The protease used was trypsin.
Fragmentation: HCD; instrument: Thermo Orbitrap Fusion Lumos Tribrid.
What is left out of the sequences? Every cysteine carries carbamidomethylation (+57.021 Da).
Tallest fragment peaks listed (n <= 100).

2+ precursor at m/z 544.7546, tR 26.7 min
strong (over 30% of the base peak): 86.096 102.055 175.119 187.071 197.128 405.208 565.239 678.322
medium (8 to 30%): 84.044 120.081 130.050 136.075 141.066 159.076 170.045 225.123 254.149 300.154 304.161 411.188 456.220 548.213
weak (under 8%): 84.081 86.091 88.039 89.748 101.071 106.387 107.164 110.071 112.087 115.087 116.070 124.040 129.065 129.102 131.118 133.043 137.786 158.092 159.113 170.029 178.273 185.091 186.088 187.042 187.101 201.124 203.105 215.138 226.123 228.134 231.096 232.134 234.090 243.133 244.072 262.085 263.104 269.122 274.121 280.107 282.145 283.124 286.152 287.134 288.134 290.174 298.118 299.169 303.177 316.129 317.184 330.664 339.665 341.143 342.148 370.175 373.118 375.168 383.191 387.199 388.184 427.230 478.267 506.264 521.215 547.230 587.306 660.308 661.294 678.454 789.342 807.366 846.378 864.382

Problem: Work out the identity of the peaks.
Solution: 175.119 -> y1, 304.161 -> y2, 405.208 -> y3, 565.239 -> y4, 283.124 -> y4^2+, 678.322 -> y5, 339.665 -> y5^2+, 807.366 -> y6, 864.382 -> y7, 225.123 -> b2, 282.145 -> b3, 411.188 -> b4, 158.092 -> y1-17, 286.152 -> y2-18, 287.134 -> y2-17, 387.199 -> y3-18, 388.184 -> y3-17, 547.230 -> y4-18, 548.213 -> y4-17, 274.121 -> y4-18^2+, 660.308 -> y5-18, 661.294 -> y5-17, 330.664 -> y5-18^2+, 846.378 -> y7-18, 506.264 -> b5-18, 84.044 -> a1, 197.128 -> a2, 254.149 -> a3, 383.191 -> a4, 159.076 -> internal GE-28, 187.071 -> internal GE, 215.138 -> internal EL-28, 231.096 -> internal TE, 234.090 -> internal CT-28, 243.133 -> internal EL, 244.072 -> internal CT-18, 262.085 -> internal CT, 300.154 -> internal LGE, 375.168 -> internal LCT, 86.096 -> imm(L/I), 101.071 -> imm(Q), 102.055 -> imm(E), 112.087 -> imm(R-17), 133.043 -> imm(C(cam))

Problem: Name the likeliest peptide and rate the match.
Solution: (pyro)-QLGELCTER - 0.99

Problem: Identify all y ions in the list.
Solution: y1, y2, y3, y4, y5, y6 and y7.

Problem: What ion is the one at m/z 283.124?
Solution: The signal at m/z 283.124 corresponds to y4^2+, namely the last 4 residues (CTER), charge 2+.

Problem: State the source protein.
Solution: CCN family member 2 (CCN2, P29279), residues 63 to 71.

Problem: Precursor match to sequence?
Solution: Against the calculated m/z of 544.7557, the error is -2.0 ppm.